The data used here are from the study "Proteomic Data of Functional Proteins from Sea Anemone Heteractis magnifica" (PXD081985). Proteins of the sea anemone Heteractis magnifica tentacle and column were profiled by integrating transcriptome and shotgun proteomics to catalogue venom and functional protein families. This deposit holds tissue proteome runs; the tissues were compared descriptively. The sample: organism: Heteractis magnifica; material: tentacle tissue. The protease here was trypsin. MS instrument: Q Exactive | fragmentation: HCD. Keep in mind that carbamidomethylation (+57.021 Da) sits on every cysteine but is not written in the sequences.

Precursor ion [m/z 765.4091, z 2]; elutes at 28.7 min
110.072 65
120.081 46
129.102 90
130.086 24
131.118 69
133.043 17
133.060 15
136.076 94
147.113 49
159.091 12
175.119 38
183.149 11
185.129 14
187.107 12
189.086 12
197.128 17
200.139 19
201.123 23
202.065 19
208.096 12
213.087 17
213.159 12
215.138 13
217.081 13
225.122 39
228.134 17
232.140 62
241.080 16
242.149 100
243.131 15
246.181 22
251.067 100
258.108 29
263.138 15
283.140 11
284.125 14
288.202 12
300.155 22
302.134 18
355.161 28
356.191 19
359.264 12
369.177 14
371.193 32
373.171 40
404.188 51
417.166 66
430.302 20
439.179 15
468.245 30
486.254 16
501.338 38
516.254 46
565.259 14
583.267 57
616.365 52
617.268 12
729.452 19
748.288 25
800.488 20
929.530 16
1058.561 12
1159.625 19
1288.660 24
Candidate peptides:
#1 LQETEEALN(+0.98)AALVK: near certain
Calculated monoisotopic mass: 1528.7985 Da
Mass error: +3.4 ppm
Explained intensity: 36%
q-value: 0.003
Measured neutral mass: 1528.804 Da
Residues the ladder does not order: L1-Q2, T4-E5
What each peak is: 129.102 y1-H2O, 130.086 y1-NH3, 147.113 y1, 225.122 b2-NH3, 242.149 b2, 246.181 y2, 258.108 int. N(+0.98)AA, 300.155 int. ALN(+0.98), 359.264 y3, 371.193 b3, 430.302 y4, 501.338 y5, 583.267 b5-H2O, 616.365 y6, 729.452 y7, 800.488 y8, 929.530 y9, 1159.625 y11, 1288.660 y12